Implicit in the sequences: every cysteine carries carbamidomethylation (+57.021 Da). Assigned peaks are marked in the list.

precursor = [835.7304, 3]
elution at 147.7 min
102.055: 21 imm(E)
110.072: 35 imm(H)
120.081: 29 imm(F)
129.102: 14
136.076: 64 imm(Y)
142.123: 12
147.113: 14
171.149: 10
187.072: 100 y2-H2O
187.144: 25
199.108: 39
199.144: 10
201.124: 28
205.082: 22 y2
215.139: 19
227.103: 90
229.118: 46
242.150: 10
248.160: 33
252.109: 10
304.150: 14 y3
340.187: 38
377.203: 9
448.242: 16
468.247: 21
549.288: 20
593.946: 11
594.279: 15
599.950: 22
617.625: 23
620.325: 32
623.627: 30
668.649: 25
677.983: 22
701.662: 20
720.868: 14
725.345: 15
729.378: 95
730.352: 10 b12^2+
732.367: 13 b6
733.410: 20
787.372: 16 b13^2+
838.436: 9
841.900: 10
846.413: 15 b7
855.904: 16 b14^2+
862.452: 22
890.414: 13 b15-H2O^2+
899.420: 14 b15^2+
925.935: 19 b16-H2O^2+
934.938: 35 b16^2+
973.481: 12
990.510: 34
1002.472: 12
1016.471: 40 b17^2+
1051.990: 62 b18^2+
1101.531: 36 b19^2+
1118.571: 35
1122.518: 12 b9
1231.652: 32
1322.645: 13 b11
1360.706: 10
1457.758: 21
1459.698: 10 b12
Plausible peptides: {"FRVEAENFESIHNHSAYAVVEG": 0.98}
Modifications: none
Molecular formula: C111H161N31O36
Backbone bonds with an ion: 13 of 21
Protein's organism: Bordetella bronchiseptica
Probably co-isolated: LTPELQQEIATAETK [z=2] - y1 147.11, b2 215.14, y2 248.16, y3 377.20, y4 448.24, y5 549.29, y6 620.33, y7 733.41, y8 862.45, y9 990.51, y10 1118.57, y11 1231.65, y13 1457.76

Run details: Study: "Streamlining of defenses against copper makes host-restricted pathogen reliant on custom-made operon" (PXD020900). The sample was obtained from Bordetella bronchiseptica. Recorded for this sample: material: cells; medium: Stainer-Scholte medium. Proteolysis: trypsin. Tandem mass spectra were obtained on Q Exactive.